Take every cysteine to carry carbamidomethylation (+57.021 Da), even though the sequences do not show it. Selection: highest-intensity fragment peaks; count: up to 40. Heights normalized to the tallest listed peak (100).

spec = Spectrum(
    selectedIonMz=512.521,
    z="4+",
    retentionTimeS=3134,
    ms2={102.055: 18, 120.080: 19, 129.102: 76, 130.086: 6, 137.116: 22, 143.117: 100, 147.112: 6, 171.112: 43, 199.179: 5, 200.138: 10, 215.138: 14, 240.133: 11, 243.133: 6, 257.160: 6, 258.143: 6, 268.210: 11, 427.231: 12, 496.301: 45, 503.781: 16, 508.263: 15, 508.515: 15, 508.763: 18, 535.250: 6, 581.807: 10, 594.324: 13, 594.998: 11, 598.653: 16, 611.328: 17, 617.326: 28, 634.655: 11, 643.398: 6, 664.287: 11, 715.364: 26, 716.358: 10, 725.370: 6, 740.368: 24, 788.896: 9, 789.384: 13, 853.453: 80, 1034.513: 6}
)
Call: KQLTEDVAKLEKEMEQK
Posterior probability: 99%
Elemental formula: C87H151N23O31S; Calculated monoisotopic mass: 2046.0667 Da; Share of listed intensity explained: 37%; Protein's organism: Homo sapiens; Precursor neutral mass: 2046.055 Da; Order not shown by the fragments: K1-Q2, L3-T4, E5-D6, L10-K12, M14-Q16
Labelled peaks:
y1-H2O: 129.102
y10^2: 617.326
b6: 715.364
b2-H2O^2: 120.080
y8-H2O^2: 508.763
imm E: 102.055
parent-NH3^4: 508.263
parent-NH3^4 13C: 508.515
b2-NH3: 240.133
y5: 664.287
y9^2: 581.807
y13^2: 788.896
y1: 147.112
b2: 257.160
y2-NH3: 258.143
y4: 535.250
y8: 1034.513
y1-NH3: 130.086

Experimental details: The sample is from Homo sapiens. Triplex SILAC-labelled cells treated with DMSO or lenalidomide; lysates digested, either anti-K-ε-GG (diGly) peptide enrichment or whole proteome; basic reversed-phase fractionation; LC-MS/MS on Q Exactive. Recorded for this sample: extract: whole proteome; method: triplex SILAC (light/medium/heavy), basic reversed-phase fractionation, Q Exactive; silac mix: light lenalidomide 1 uM, medium lenalidomide 10 uM, heavy DMSO; fraction: 17. The enzyme used for digestion was trypsin. Fragmentation | HCD.